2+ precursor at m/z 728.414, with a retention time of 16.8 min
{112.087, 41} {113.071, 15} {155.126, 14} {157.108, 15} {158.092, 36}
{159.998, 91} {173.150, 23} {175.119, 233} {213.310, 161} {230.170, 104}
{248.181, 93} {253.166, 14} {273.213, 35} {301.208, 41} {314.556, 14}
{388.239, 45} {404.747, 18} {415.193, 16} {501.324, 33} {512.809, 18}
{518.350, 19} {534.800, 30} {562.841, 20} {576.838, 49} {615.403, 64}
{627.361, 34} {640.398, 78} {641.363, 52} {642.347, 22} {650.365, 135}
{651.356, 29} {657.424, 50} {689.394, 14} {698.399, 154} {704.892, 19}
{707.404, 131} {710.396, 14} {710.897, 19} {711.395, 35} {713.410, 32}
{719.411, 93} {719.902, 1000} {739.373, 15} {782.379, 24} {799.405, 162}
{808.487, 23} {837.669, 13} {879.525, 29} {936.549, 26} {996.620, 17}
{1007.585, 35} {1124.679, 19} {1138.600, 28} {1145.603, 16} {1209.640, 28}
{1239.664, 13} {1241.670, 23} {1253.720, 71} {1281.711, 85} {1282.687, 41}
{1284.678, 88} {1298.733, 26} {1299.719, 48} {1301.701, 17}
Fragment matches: y1 (175.12), y8 (799.41), y10^2 (534.80), b1 (301.21), b2 (388.24), b3 (501.32), b4 (657.42), b9^2 (512.81), b10^2 (576.84), b11 (1281.71), b11^2 (641.36), y1-18 (157.11), y1-17 (158.09), y3-17 (415.19), y8-17 (782.38), y11-17 (1138.60), b4-17 (640.40), b6-17 (808.49), b6-17^2 (404.75), b7-17 (879.53), b8-17 (936.55), b9-17 (1007.59), a1 (273.21), a11 (1253.72), precursor-18^2 (719.41), precursor-17^2 (719.90), immonium R-17 (112.09), tag ion (230.17)
Suggested sequence: (+229.16)-ASLRPAAGAQER (99%)
Molecular formula: C58[13C]4H107N20[15N]O19 | Calculated mass: 1454.8157 Da | Explained intensity: 62% | Protein's organism: Synechococcus sp. | Residues whose order the peaks leave open: P5-A9

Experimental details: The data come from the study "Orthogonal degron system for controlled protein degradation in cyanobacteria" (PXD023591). Source species: Synechococcus elongatus PCC 7942 = FACHB-805. The study installs and optimizes an orthogonal degron system for inducible, controlled protein degradation in the cyanobacterium Synechococcus elongatus PCC 7942. Proteome-wide effects were assessed by TMT-labelled quantitative proteomics comparing uninduced cultures with cultures induced for 2 h and 4 h, three replicates each, all multiplexed in one run. The sample: strain: PCC 7942; method: TMT labelling, nanoLC-MS/MS Q Exactive HF-X, HCD DDA; mixed conditions: uninduced, 2 h induced, 4 h induced degron system (3 replicates each). The sample was digested using trypsin.